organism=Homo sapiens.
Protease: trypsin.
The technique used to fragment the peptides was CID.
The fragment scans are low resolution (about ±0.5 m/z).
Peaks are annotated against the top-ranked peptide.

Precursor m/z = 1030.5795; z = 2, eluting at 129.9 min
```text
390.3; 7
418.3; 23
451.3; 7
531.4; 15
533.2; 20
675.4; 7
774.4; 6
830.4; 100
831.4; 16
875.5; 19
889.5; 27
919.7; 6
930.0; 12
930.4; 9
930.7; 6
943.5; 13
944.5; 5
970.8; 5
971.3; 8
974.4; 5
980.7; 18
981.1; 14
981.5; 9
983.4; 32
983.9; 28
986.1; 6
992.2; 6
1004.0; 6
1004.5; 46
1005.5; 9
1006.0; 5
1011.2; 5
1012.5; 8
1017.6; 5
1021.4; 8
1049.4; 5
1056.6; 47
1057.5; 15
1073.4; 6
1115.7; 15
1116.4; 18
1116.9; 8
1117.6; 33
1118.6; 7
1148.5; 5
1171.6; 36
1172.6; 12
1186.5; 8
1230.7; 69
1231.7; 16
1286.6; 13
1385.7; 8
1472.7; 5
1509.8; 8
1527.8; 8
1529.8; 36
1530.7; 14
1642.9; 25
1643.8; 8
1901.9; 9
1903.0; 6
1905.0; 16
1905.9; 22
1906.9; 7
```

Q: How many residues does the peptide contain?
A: Length: 17 residues.

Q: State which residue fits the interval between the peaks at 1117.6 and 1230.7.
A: Observed 113.1, residue mass 113.1, matched to leucine or isoleucine (L/I).

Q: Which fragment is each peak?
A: 390.3 -> a(1), 418.3 -> b(1), 531.4 -> b(2), 533.2 -> y(5), 675.4 -> b(4), 774.4 -> b(5), 830.4 -> y(8), 831.4 -> y(8) iso1, 889.5 -> b(6), 943.5 -> y(9), 944.5 -> y(9) iso1, 1004.5 -> b(7), 1005.5 -> b(7) iso1, 1021.4 -> precursor-H2O 2+, 1056.6 -> y(10), 1057.5 -> y(10) iso1, 1117.6 -> b(8), 1118.6 -> b(8) iso1, 1171.6 -> y(11), 1172.6 -> y(11) iso1, 1230.7 -> b(9), 1231.7 -> b(9) iso1, 1286.6 -> y(12), 1385.7 -> y(13), 1472.7 -> y(14), 1509.8 -> b(12)-H2O, 1527.8 -> b(12), 1529.8 -> y(15), 1530.7 -> y(15) iso1, 1642.9 -> y(16), 1643.8 -> y(16) iso1

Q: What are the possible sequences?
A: (+304.21)-LIGSVDDLLPSLPSSSR
Confidence: near certain, 99%

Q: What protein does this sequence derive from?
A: Protein-tyrosine kinase 2-beta (PTK2B, Q14289), residues 920 to 936.

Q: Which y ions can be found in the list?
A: y5, y8, y9, y10, y11, y12, y13, y14, y15 and y16.

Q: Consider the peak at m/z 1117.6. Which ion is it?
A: m/z 1117.6 corresponds to b(8), i.e. the first 8 residues (LIGSVDDL), charge 1+.